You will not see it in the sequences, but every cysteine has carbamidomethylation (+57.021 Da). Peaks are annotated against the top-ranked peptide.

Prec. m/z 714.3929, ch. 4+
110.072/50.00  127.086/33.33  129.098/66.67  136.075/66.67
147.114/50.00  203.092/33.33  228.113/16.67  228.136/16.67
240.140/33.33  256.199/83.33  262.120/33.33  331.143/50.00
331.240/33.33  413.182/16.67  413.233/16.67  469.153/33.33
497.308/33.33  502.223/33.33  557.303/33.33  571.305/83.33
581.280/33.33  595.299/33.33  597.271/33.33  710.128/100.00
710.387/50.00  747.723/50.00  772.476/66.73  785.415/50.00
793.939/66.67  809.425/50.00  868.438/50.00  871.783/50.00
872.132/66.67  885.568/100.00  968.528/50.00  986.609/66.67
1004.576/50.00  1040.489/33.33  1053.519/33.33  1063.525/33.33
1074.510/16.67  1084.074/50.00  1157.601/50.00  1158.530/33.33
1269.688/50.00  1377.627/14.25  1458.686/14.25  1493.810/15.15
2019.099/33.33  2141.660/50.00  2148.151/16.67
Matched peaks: {"110.072": "immonium H", "147.114": "y1", "331.240": "y3", "571.305": "b10++", "710.128": "prec-NH3++++", "747.723": "b21+++", "785.415": "b22+++", "809.425": "b15++", "871.783": "y25+++", "885.568": "y9", "986.609": "y10", "1004.576": "b9", "1269.688": "b11", "2019.099": "y20", "2148.151": "y21-H2O"}
Top candidate: KINFSVFPAHQGGPHNHTISALAVALK (confidence 90%)
Modified residues: none | Calculated monoisotopic mass: 2853.5402 Da | Mass error: +0.8 ppm | Backbone bonds with an ion: 12 of 26 | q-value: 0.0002 | Observed mass: 2853.542 Da

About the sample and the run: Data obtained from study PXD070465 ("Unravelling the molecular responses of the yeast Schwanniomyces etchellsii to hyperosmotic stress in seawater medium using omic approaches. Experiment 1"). Digestion: trypsin. Tandem mass spectra were obtained on TripleTOF 6600+.